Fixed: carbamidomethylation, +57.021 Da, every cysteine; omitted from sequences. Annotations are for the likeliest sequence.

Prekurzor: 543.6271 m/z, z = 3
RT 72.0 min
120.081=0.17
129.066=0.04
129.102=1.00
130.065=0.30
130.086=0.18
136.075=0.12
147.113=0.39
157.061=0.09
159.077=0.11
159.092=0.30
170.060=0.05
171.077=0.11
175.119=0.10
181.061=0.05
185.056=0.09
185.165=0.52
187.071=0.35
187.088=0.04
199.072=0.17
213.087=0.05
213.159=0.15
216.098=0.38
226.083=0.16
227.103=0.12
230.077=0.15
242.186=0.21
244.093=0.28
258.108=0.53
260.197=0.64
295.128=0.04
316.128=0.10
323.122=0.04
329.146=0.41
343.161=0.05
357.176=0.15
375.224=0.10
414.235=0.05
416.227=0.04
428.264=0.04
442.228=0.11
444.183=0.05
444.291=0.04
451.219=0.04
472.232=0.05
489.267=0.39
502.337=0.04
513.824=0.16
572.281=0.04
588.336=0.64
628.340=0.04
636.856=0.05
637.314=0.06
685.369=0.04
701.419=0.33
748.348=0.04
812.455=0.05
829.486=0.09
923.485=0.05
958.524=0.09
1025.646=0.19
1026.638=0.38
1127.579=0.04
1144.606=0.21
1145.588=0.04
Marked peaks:
y1: 147.11
y2: 260.20
y3: 375.22
y4: 489.27
y5: 588.34
y6: 701.42
y7: 829.49
y8: 958.52
y9: 1144.61
y10++: 636.86
b2: 244.09
b3: 357.18
y1-H2O: 129.10
y1-NH3: 130.09
y2-H2O: 242.19
y7-NH3: 812.46
y9-NH3: 1127.58
y10-NH3++: 628.34
b2-H2O: 226.08
a2: 216.10
int(IV-CO): 185.17
int(IV): 213.16
int(ND): 230.08
int(EQ): 258.11
int(WE): 316.13
int(VND): 329.15
int(NDI): 343.16
int(IKW): 428.26
int(IVND): 442.23
int(KWEQ): 572.28
immonium W: 159.09
ID: NEIKWEQIVNDIK
Estimated probability: 99%
Molecular formula: C73H117N19O23 | Monoisotopic mass: 1627.8570 Da | Mass error: +1.5 ppm | Matched intensity: 70% | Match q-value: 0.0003 | Precursor neutral mass: 1627.859 Da

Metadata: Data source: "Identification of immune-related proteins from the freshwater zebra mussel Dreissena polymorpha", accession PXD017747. Derived from Dreissena polymorpha. The digestion used trypsin. The instrument used was Q Exactive HF.